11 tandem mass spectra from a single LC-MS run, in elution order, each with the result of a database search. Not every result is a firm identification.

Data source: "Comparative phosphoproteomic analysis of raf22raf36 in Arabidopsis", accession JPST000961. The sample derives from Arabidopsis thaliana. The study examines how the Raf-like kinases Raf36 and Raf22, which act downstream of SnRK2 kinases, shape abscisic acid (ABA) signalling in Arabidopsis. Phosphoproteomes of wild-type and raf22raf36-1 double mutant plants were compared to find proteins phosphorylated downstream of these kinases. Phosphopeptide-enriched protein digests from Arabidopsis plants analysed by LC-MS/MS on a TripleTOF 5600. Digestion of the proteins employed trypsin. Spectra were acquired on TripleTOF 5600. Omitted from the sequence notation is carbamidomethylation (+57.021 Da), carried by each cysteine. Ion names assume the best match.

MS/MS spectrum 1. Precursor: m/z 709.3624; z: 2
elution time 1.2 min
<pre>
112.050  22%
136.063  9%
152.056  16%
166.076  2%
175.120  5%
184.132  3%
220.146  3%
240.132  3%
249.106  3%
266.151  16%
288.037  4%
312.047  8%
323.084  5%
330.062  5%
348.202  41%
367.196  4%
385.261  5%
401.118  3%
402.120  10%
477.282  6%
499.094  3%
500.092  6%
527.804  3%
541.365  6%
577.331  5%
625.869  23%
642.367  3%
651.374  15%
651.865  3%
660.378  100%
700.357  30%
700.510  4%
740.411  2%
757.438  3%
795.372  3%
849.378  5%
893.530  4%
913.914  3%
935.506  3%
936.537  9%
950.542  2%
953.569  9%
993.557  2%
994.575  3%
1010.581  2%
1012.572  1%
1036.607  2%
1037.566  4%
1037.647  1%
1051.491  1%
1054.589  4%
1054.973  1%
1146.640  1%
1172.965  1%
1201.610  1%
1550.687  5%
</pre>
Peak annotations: 175.120 = y1, 266.151 = b3-98, 367.196 = b4-98, 385.261 = y3, 477.282 = y8^2, 527.804 = y9^2, 541.365 = y4, 577.331 = y10^2, 625.869 = y11^2, 660.378 = p-98^2, 700.357 = p-18^2, 740.411 = y6-17, 757.438 = y6, 935.506 = b9-98, 936.537 = y8-17, 953.569 = y8, 1036.607 = y9-18, 1037.566 = y9-17, 1054.589 = y9
Suggested sequence: S[Phospho]PVTPVSERPIR
ID confidence: very high
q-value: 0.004
Order taken from the database: P5-V6, S7-E8, P10-I11

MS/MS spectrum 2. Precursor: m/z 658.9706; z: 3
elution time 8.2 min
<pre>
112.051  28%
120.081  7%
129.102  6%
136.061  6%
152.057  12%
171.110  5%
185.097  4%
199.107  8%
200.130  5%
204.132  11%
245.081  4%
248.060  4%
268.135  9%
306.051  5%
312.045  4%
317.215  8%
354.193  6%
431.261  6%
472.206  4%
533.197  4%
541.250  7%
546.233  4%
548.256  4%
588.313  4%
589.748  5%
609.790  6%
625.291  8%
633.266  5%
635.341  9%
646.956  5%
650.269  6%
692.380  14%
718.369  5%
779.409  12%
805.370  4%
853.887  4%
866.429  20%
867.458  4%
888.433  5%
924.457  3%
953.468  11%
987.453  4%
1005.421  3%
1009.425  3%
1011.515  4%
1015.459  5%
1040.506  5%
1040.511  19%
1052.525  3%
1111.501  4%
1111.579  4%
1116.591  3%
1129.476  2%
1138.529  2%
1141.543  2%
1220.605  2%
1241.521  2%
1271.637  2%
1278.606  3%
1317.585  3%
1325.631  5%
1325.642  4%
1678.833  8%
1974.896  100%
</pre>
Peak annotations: 120.081 = imm F, 129.102 = y1-18, 171.110 = a2, 199.107 = b2, 204.132 = y2, 317.215 = y3, 431.261 = y4, 546.233 = b10-18^2, 589.748 = b11-18^2, 633.266 = b12-18^2, 635.341 = y6, 650.269 = b5, 692.380 = y7, 779.409 = y8, 866.429 = y9, 888.433 = y18-98^2, 924.457 = b9-98, 953.468 = y10, 1005.421 = b9-17, 1040.506 = y11, 1141.543 = y12, 1325.631 = y14, 1678.833 = y17-98, 1974.896 = p
Suggested sequence: TPS[Phospho]QRPSTSSSSGGFNIGK
ID confidence: high
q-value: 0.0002
Order taken from the database: T1-P2, S3-R5, P6-S7, G14-F15, G18-K19

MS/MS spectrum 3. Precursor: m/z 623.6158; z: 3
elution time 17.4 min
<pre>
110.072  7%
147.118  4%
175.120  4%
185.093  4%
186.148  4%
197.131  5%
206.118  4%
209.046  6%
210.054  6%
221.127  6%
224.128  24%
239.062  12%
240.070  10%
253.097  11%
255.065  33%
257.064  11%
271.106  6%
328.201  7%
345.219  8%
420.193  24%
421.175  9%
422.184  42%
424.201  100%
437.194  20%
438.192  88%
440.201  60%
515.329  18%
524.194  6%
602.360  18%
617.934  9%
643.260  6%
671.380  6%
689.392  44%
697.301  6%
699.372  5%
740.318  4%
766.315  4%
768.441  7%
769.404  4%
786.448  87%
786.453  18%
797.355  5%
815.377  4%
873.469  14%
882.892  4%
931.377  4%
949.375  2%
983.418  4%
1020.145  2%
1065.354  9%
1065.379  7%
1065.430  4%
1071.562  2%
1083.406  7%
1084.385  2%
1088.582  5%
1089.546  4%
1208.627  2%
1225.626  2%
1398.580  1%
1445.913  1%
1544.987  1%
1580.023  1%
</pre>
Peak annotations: 110.072 = imm H, 175.120 = y1, 271.106 = b3-98, 328.201 = y3-17, 345.219 = y3, 515.329 = y5, 602.360 = y6, 617.934 = p-17^3, 671.380 = y7-18, 689.392 = y7, 768.441 = y8-18, 786.448 = y8, 873.469 = y9, 1065.379 = b9-18, 1071.562 = y11-17, 1083.406 = b9, 1088.582 = y11, 1225.626 = y12
Suggested sequence: NS[Phospho]SFQHNTSPSSGIGIR
ID confidence: low
Not ruled out: NSS[Phospho]FQHNTSPSSGIGIR (low)
The doubt is over which residue is modified.

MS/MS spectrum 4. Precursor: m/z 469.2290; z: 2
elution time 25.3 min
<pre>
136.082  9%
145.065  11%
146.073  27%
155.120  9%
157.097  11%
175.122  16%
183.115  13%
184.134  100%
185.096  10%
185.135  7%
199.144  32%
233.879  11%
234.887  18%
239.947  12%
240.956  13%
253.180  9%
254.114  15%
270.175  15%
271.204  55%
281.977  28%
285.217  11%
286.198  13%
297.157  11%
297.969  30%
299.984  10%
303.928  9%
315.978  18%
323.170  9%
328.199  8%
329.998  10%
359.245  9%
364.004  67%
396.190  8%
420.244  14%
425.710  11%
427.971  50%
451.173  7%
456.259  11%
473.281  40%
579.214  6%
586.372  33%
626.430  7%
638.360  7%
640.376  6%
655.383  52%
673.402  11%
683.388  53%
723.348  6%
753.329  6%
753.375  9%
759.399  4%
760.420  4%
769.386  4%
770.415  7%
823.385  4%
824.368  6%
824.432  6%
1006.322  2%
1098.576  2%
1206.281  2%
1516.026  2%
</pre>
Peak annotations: 157.097 = a2, 175.122 = y1, 185.096 = b2, 254.114 = b3-98, 328.199 = y6-98^2, 359.245 = y3, 420.244 = p-98^2, 425.710 = y7^2, 456.259 = y4-17, 473.281 = y4, 579.214 = b5, 586.372 = y5, 655.383 = y6-98, 753.375 = y6
Suggested sequence: SPS[Phospho]LNALR
ID confidence: very high
Order taken from the database: A6-L7

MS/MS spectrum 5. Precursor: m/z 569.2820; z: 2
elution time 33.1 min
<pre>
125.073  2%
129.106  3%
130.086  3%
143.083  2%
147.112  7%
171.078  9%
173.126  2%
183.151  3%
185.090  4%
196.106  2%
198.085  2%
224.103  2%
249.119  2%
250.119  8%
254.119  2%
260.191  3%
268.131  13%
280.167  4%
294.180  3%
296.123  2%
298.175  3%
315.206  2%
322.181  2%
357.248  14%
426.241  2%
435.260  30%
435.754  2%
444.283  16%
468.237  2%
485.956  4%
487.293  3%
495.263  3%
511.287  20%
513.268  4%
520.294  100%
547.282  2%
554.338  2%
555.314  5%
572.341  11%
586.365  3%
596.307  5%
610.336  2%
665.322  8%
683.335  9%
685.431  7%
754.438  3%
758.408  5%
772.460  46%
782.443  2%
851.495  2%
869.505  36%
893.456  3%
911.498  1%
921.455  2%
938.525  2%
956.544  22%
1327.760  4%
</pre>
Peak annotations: 130.086 = y1-17, 147.112 = y1, 171.078 = b2-98, 268.131 = b3-98, 280.167 = internal PSL-18, 298.175 = internal PSL, 357.248 = y3, 435.260 = y8^2, 444.283 = y4, 513.268 = internal PSLQS, 520.294 = p-98^2, 554.338 = y5-18, 555.314 = y5-17, 572.341 = y5, 596.307 = b6-98, 683.335 = b7-98, 685.431 = y6, 754.438 = y7-18, 772.460 = y7, 851.495 = y8-18, 869.505 = y8, 938.525 = y9-18, 956.544 = y9
Suggested sequence: T[Phospho]SPSLQSPLK
ID confidence: low
Not ruled out: TS[Phospho]PSLQSPLK (low)
The doubt is over which residue is modified.

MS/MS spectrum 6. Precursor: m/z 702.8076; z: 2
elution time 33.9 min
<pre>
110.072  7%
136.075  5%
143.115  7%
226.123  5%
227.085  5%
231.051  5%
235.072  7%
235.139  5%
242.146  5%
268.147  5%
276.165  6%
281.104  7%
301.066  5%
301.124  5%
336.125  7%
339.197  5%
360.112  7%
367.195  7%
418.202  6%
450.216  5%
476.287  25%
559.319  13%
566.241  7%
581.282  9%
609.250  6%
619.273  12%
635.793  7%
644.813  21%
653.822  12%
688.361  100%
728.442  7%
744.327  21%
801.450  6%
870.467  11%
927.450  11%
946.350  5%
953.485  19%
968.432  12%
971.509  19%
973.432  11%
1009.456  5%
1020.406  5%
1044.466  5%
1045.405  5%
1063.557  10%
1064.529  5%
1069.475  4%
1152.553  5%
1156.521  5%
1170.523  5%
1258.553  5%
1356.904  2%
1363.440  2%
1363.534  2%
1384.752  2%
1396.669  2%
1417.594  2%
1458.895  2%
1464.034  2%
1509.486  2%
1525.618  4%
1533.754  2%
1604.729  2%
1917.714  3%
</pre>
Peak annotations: 235.072 = b2, 276.165 = y2, 336.125 = b3, 476.287 = y4, 619.273 = b6-98, 653.822 = p-98^2, 688.361 = y6, 801.450 = y7, 870.467 = y8-98, 968.432 = y8, 971.509 = y9-98, 1069.475 = y9, 1170.523 = y10
Suggested sequence: M[Oxidation]STTS[Phospho]LPDSITR
ID confidence: very high
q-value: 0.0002
Order taken from the database: M1-S2, P7-D8, S9-I10, T11-R12

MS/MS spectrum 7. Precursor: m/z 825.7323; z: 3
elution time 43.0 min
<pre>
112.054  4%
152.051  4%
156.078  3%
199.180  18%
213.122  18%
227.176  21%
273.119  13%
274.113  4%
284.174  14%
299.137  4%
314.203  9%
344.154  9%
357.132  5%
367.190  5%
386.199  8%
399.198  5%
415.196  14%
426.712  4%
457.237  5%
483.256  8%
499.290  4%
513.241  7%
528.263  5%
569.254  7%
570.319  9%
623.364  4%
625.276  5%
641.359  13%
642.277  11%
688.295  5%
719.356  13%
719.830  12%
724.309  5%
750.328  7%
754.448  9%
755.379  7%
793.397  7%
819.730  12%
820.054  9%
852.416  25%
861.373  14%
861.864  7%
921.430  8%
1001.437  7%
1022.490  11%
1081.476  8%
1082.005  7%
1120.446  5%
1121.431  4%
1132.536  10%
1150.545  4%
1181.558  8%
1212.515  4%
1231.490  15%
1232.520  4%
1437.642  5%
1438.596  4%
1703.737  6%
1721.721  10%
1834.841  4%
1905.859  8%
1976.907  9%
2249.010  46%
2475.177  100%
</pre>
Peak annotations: 199.180 = a2, 227.176 = b2, 273.119 = internal SGQ, 284.174 = y2, 314.203 = b3, 344.154 = internal SGQA, 399.198 = y3, 426.712 = y7^2, 499.290 = b5, 513.241 = y4, 569.254 = internal PIEND, 570.319 = b6, 623.364 = b7-18, 641.359 = b7, 642.277 = y5, 754.448 = b8, 755.379 = y6, 819.730 = p-18^3, 820.054 = p-17^3, 852.416 = y7, 861.373 = y15^2, 921.430 = y8-98, 1022.490 = y9-98, 1081.476 = y20^2, 1120.446 = y9, 1150.545 = y10-98, 1181.558 = y22^2, 1231.490 = y10-17, 1703.737 = y15-18, 1721.721 = y15, 1834.841 = y16, 1905.859 = y17, 1976.907 = y18, 2249.010 = y21, 2475.177 = p
Suggested sequence: ILSGQAAIGSETVQTS[Phospho]PIENDHK
ID confidence: high
Order taken from the database: G4-Q5, G9-Q14, T15-S16, H22-K23

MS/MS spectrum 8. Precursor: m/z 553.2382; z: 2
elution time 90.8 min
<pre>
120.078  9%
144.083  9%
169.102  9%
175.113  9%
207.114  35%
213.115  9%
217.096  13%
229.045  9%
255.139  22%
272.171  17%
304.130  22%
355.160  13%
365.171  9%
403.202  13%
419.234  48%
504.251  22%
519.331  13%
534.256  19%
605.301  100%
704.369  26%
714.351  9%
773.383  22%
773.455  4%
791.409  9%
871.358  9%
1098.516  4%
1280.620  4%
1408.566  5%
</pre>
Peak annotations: 120.078 = imm F, 217.096 = b2-98, 255.139 = y2-17, 272.171 = y2, 304.130 = b3-98, 403.202 = b4-98, 419.234 = y3, 504.251 = p-98^2, 534.256 = y4, 605.301 = y5, 704.369 = y6, 773.383 = y7-18, 791.409 = y7
Suggested sequence: S[Phospho]FSVADFPR
ID confidence: low
Not ruled out: SFS[Phospho]VADFPR (very low)
The doubt is over which residue is modified.

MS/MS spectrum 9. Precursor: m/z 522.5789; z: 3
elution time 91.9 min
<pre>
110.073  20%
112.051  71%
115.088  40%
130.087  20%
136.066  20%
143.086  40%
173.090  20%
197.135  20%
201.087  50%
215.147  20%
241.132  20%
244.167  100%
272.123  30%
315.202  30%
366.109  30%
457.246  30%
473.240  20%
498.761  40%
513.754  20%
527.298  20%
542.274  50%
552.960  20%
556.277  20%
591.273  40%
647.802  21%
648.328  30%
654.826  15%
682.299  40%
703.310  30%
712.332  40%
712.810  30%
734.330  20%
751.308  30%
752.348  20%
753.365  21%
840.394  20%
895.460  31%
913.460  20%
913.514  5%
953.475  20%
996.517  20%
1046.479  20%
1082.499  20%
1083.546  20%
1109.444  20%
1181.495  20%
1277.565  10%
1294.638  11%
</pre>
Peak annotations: 115.088 = a2, 130.087 = y1-17, 201.087 = internal AE, 244.167 = y2, 272.123 = b3, 315.202 = y3, 366.109 = internal ST[Phospho]P, 457.246 = y8^2, 498.761 = y9-98^2, 542.274 = y10-98^2, 591.273 = y10^2, 647.802 = y11^2, 703.310 = y12-18^2, 712.332 = y12^2, 895.460 = y8-18, 913.460 = y8, 996.517 = y9-98, 1083.546 = y10-98, 1277.565 = y11-17
Suggested sequence: AAEIST[Phospho]PERTDAPK
ID confidence: very high
Order taken from the database: S5-T6, P7-D11, P13-K14

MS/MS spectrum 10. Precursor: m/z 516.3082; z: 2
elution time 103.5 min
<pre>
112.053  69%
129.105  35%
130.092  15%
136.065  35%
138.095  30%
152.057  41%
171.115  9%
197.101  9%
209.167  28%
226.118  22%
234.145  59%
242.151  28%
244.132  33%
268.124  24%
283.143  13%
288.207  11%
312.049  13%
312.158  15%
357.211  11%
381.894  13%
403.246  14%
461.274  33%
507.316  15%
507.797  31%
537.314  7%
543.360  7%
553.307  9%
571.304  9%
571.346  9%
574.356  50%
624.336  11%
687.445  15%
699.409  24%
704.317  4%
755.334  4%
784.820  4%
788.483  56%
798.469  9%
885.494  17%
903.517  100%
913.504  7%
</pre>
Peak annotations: 171.115 = internal IG, 226.118 = b2-18, 234.145 = y2, 242.151 = internal IGA, 244.132 = b2, 461.274 = y5, 507.797 = p-17^2, 571.346 = b5, 574.356 = y6, 687.445 = y7, 699.409 = b7, 788.483 = y8, 798.469 = b8, 885.494 = b9, 903.517 = y9
Suggested sequence: KDTIIGAVSK
ID confidence: very high
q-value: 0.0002
Order taken from the database: G6-A7

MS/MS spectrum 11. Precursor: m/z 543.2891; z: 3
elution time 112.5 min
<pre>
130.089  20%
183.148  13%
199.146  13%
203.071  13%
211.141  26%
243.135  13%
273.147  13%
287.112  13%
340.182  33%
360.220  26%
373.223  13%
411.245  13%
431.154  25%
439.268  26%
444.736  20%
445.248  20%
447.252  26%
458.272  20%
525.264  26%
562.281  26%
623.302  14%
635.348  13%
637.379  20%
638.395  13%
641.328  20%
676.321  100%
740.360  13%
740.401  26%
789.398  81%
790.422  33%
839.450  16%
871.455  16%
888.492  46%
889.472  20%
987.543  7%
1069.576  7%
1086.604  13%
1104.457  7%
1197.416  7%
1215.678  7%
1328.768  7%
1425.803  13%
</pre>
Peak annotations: 183.148 = internal PL-28, 211.141 = internal PL, 243.135 = internal LE, 360.220 = y4, 444.736 = y9^2, 447.252 = y5, 562.281 = y6, 623.302 = b6-18, 676.321 = y7, 789.398 = y8, 839.450 = b8, 871.455 = y9-17, 888.492 = y9, 987.543 = y10, 1069.576 = y11-17, 1086.604 = y11, 1215.678 = y12, 1328.768 = y13, 1425.803 = y14
Suggested sequence: DSPLEVVVLNDSGGVK
ID confidence: very high
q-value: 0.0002
Order taken from the database: D1-S2, G13-K16